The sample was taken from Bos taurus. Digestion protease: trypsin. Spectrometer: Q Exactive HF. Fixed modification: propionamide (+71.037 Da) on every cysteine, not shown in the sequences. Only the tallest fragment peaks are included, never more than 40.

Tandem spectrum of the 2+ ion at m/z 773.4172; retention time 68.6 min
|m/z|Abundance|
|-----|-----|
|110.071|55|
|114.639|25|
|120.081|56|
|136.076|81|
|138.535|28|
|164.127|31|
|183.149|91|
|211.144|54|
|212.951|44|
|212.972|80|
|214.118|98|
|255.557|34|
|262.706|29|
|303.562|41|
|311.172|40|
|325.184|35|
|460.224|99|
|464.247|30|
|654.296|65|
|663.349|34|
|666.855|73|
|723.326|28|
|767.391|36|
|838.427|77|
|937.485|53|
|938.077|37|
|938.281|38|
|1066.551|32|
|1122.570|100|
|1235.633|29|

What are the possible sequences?
VNPLGGAVALGHPLGC
Estimated confidence: firm

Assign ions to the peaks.
110.071 [Imm-H] | 183.149 [internal PL-CO] | 211.144 [internal PL] | 214.118 [b2] | 311.172 [b3] | 325.184 [internal NPL] | 460.224 [y4] | 464.247 [b5-NH3] | 654.296 [y6] | 666.855 [y14++] | 767.391 [y7] | 838.427 [y8] | 937.485 [y9] | 1122.570 [y12] | 1235.633 [y13]

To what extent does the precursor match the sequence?
Theoretical m/z 773.4139; mass error +4.2 ppm.

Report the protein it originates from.
Acetyl-CoA acyltransferase 1 (ACAA1, Q3ZC41), residues 366 to 381.

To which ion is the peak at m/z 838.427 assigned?
For m/z 838.427, the assignment is y8: the last 8 residues (ALGHPLGC), charge 1+.

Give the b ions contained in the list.
b2 and b3.